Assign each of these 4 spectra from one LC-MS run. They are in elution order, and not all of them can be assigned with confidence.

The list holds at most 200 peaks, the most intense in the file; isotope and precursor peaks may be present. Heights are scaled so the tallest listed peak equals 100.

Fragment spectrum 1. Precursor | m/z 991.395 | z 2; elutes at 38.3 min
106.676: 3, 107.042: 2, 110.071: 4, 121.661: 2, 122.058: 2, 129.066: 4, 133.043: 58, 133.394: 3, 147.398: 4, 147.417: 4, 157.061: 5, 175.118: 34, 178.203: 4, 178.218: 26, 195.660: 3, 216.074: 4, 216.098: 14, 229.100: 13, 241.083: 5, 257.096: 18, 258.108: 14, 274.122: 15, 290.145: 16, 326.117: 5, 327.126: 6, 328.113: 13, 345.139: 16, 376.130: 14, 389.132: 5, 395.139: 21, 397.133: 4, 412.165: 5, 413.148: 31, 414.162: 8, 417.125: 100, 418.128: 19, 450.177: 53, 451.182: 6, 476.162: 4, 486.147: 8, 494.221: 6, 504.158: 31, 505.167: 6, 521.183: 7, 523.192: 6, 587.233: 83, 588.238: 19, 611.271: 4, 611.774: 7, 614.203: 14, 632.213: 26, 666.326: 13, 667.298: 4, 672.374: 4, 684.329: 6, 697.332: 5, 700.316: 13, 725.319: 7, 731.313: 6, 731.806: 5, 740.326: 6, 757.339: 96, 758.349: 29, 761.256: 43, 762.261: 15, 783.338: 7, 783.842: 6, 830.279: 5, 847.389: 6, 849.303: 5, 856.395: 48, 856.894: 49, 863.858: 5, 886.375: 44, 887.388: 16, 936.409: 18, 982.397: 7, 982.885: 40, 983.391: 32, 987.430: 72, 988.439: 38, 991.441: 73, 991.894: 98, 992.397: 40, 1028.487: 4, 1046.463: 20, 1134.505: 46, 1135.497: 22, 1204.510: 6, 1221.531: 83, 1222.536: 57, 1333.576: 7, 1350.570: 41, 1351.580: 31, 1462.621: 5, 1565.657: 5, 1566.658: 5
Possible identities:
1) C(pyrocam)LC(cam)SQESFTEGLHC(cam)DR (confidence 75%)
Matched peaks: {"110.071": "immonium H", "133.043": "immonium C(cam)", "175.118": "y1", "216.098": "int(SQ)", "229.100": "a2", "257.096": "b2", "258.108": "int(QE)", "274.122": "int(LC(cam))", "290.145": "y2", "327.126": "int(SQE-H2O)", "345.139": "int(SQE)", "376.130": "int(C(cam)SQ)", "389.132": "a3", "417.125": "b3", "418.128": "b3 isotope", "450.177": "y3", "451.182": "y3 isotope", "476.162": "a4", "486.147": "b4-H2O", "494.221": "y8^2+", "504.158": "b4", "505.167": "int(C(cam)SQE)", "587.233": "y4", "588.238": "y4 isotope", "611.271": "y10^2+", "614.203": "b5-H2O", "632.213": "b5", "700.316": "y5", "731.313": "y12-NH3^2+", "731.806": "y12-NH3^2+ isotope", "757.339": "y6", "758.349": "y6 isotope", "761.256": "b6", "762.261": "b6 isotope", "783.338": "y13^2+", "783.842": "y13^2+ isotope", "830.279": "b7-H2O", "886.375": "y7", "887.388": "y7 isotope", "982.397": "p-H2O^2+", "982.885": "p-NH3^2+", "983.391": "p-NH3^2+ isotope", "987.430": "y8", "988.439": "y8 isotope", "1134.505": "y9", "1135.497": "y9 isotope", "1204.510": "y10-NH3", "1221.531": "y10", "1222.536": "y10 isotope", "1350.570": "y11", "1351.580": "y11 isotope", "1565.657": "y13", "1566.658": "y13 isotope"}

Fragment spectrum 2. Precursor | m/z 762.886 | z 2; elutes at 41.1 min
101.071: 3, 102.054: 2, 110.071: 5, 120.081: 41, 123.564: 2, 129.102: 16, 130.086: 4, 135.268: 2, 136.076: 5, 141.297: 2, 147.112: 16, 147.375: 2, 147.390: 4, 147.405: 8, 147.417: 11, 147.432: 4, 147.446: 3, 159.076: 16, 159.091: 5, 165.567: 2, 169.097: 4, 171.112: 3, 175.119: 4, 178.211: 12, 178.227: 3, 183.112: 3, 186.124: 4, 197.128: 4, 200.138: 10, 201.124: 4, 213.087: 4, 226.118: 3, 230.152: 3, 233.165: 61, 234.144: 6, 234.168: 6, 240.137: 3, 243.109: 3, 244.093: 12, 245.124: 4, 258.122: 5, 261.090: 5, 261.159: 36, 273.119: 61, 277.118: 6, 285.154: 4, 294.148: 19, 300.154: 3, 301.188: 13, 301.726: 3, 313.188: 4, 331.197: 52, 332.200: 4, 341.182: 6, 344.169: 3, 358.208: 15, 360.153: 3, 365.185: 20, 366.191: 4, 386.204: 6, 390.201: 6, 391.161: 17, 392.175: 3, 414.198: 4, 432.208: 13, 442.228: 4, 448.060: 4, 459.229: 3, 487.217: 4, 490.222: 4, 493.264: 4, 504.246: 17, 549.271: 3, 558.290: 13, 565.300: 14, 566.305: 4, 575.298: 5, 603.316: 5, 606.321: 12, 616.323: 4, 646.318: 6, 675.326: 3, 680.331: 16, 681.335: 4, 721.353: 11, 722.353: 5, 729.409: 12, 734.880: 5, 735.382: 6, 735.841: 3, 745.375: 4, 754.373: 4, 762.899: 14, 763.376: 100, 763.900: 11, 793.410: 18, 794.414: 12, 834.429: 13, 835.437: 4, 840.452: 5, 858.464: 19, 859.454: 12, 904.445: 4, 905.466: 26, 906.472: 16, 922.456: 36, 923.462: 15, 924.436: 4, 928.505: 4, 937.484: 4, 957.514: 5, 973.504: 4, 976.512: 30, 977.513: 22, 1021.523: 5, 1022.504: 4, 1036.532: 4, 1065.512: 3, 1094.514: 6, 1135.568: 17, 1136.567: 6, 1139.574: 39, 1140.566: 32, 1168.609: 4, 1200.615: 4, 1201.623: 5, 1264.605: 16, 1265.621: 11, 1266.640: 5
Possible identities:
1) LFENVELDSIAM(ox)K (confidence 99%)
Share of listed intensity explained: 41%; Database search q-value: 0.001
Matched peaks: {"102.054": "immonium E", "120.081": "immonium F", "129.102": "y1-H2O", "130.086": "y1-NH3", "147.112": "y1", "230.152": "y2-CH4SO", "233.165": "a2", "234.168": "a2 isotope", "261.159": "b2", "277.118": "y2-NH3", "294.148": "y2", "301.188": "y3-CH4SO", "365.185": "y3", "366.191": "y3 isotope", "390.201": "b3", "391.161": "int(FEN)", "487.217": "b4-NH3", "490.222": "int(FENV)", "504.246": "b4", "565.300": "y5", "566.305": "y5 isotope", "603.316": "b5", "616.323": "y6-CH4SO", "680.331": "y6", "681.335": "y6 isotope", "729.409": "y7-CH4SO", "754.373": "p-NH3^2+", "793.410": "y7", "794.414": "y7 isotope", "858.464": "y8-CH4SO", "859.454": "y8-CH4SO isotope", "904.445": "y8-H2O", "922.456": "y8", "923.462": "y8 isotope", "957.514": "y9-CH4SO", "1021.523": "y9", "1135.568": "y10", "1136.567": "y10 isotope", "1200.615": "y11-CH4SO", "1201.623": "y11-CH4SO isotope", "1264.605": "y11", "1265.621": "y11 isotope", "1266.640": "y11 2nd isotope"}

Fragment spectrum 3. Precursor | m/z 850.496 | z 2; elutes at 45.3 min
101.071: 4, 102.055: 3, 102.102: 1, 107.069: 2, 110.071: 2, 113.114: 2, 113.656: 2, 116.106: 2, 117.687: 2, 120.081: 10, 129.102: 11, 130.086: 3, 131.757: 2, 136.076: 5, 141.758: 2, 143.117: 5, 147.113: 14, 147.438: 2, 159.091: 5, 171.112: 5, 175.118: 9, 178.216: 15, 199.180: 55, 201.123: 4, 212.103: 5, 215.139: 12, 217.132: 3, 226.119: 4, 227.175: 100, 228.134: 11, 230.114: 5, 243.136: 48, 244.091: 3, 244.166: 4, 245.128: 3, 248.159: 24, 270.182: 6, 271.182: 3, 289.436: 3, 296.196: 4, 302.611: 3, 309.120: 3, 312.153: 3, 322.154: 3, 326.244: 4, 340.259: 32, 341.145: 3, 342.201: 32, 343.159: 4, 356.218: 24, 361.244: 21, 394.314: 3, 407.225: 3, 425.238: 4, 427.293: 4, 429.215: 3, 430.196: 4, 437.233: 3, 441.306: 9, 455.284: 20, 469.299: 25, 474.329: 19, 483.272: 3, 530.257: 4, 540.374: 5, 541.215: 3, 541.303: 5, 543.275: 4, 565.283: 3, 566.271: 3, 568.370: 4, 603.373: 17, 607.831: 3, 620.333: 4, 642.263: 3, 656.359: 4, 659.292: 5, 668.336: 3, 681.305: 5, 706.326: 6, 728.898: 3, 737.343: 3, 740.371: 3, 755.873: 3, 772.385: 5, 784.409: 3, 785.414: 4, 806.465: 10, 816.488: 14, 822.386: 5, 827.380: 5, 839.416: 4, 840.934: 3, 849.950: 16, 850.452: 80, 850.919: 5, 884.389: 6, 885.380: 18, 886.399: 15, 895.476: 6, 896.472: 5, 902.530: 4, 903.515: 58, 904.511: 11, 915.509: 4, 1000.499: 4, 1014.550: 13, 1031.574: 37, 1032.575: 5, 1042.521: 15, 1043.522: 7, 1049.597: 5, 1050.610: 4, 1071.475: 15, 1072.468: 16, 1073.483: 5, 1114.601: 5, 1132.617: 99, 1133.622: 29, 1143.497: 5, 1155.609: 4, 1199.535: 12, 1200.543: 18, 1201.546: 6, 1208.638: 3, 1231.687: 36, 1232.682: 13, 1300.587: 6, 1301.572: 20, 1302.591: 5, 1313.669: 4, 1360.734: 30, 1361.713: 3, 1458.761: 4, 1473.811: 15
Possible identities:
1) LLLEVTQSNVEIITK (confidence 99%)
Share of listed intensity explained: 61%; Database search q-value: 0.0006
Matched peaks: {"101.071": "immonium Q", "102.055": "immonium E", "129.102": "y1-H2O", "130.086": "y1-NH3", "147.113": "y1", "199.180": "a2", "201.123": "int(VT)", "212.103": "int(TQ-H2O)", "215.139": "int(IT)", "227.175": "b2", "230.114": "int(TQ)", "243.136": "int(LE)", "248.159": "y2", "340.259": "b3", "342.201": "int(LEV)", "343.159": "int(NVE)", "356.218": "int(LLE)", "361.244": "y3", "429.215": "int(QSNV)", "430.196": "int(SNVE)", "441.306": "a4", "455.284": "int(LLEV)", "469.299": "b4", "474.329": "y4", "540.374": "a5", "568.370": "b5", "603.373": "y5", "607.831": "y11-NH3^2+", "728.898": "y13-NH3^2+", "816.488": "y7", "903.515": "y8", "904.511": "y8 isotope", "1014.550": "y9-NH3", "1031.574": "y9", "1032.575": "y9 isotope", "1114.601": "y10-H2O", "1132.617": "y10", "1133.622": "y10 isotope", "1208.638": "b11-H2O", "1231.687": "y11", "1232.682": "y11 isotope", "1360.734": "y12", "1473.811": "y13"}

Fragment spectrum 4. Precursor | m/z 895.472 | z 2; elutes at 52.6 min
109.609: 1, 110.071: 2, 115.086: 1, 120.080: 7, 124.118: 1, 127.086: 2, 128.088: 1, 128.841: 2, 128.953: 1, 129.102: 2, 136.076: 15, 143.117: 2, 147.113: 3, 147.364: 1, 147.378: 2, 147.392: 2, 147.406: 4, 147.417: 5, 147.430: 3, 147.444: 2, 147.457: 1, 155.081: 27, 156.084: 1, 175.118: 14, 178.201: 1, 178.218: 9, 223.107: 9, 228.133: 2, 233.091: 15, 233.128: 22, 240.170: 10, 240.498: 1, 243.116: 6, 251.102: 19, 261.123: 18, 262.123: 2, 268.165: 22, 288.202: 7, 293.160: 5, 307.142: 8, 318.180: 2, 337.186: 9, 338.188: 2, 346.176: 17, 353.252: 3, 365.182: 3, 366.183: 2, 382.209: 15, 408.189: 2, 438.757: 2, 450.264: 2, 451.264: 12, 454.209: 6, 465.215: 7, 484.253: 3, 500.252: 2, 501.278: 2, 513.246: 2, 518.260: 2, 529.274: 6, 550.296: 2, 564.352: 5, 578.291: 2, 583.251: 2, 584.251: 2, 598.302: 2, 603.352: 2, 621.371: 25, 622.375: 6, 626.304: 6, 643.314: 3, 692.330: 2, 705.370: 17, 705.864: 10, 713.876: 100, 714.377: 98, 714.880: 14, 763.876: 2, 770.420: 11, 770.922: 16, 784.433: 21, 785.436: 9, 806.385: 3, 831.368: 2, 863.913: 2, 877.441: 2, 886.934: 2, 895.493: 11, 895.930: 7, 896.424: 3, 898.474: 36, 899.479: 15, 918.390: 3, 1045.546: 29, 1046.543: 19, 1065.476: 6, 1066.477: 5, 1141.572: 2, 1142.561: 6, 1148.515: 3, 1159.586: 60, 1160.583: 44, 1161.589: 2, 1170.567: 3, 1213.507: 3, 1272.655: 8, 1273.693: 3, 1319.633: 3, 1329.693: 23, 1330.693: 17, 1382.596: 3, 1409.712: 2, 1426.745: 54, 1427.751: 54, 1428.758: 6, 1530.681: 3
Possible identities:
1) YSLPGINFNYGLYIR (confidence 99%)
Share of listed intensity explained: 75%; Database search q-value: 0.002
Matched peaks: {"120.080": "immonium F", "127.086": "int(PG-CO)", "136.076": "immonium Y", "155.081": "int(PG)", "156.084": "int(PG) isotope", "175.118": "y1", "223.107": "a2", "228.133": "int(IN)", "233.091": "b2-H2O", "251.102": "b2", "262.123": "int(NF)", "268.165": "int(LPG)", "288.202": "y2", "346.176": "b3-H2O", "382.209": "int(PGIN)", "451.264": "y3", "500.252": "b5-H2O", "518.260": "b5", "529.274": "int(PGINF)", "564.352": "y4", "621.371": "y5", "622.375": "y5 isotope", "643.314": "int(PGINFN)", "713.876": "y12^2+", "714.377": "y12^2+ isotope", "714.880": "y12^2+ 2nd isotope", "770.420": "y13^2+", "770.922": "y13^2+ isotope", "784.433": "y6", "785.436": "y6 isotope", "898.474": "y7", "899.479": "y7 isotope", "1045.546": "y8", "1046.543": "y8 isotope", "1142.561": "y9-NH3", "1159.586": "y9", "1160.583": "y9 isotope", "1161.589": "y9 2nd isotope", "1329.693": "y11", "1330.693": "y11 isotope", "1409.712": "y12-NH3", "1426.745": "y12", "1427.751": "y12 isotope", "1428.758": "y12 2nd isotope"}

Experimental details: Sample conditions: run type: standard; material: synthetic tryptic peptide pool. Instrument: Orbitrap Fusion ETD, HCD. Source: synthetic peptides.